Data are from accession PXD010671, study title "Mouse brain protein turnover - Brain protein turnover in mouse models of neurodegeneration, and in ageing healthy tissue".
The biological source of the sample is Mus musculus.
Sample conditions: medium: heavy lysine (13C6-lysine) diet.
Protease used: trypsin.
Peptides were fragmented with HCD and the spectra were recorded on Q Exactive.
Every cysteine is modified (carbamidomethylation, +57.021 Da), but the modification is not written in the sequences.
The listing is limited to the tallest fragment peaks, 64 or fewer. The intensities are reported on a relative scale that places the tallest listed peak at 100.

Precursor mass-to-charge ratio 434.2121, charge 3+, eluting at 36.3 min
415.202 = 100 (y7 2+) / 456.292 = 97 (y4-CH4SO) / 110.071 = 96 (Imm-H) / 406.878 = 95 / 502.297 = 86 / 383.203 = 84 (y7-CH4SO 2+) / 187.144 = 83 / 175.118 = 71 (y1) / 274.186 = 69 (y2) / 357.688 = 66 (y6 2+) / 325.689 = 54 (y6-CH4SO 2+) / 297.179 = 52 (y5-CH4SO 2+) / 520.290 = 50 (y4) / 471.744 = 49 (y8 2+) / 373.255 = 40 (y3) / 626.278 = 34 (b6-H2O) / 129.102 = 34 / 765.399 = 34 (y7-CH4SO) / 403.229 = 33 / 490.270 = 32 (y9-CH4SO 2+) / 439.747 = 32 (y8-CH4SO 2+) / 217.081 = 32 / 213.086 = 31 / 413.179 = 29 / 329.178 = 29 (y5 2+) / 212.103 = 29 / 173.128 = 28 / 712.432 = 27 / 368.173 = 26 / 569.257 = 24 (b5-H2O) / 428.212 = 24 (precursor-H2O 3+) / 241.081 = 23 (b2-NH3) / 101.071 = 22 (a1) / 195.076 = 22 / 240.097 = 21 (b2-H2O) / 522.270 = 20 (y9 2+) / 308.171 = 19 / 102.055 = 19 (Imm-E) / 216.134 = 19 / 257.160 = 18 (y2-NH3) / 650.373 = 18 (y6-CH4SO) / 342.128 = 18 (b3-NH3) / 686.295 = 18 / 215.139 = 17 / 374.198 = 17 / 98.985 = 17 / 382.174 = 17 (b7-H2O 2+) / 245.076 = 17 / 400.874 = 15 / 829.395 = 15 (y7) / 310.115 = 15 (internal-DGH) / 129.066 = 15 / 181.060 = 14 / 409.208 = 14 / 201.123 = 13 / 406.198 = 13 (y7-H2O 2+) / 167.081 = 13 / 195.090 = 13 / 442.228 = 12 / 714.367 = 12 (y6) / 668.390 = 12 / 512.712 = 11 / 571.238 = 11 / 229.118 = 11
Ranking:
1) QETLDGHM[+15.9949]VVR [0.99]
Modified residues: oxidation on M8 | Calculated mass: 1299.6241 Da | Mass error: -7.4 ppm | Explained intensity: 60% | Bonds covered: 9 of 10 | Taxon: Mus musculus | Neutral mass: 1299.614 Da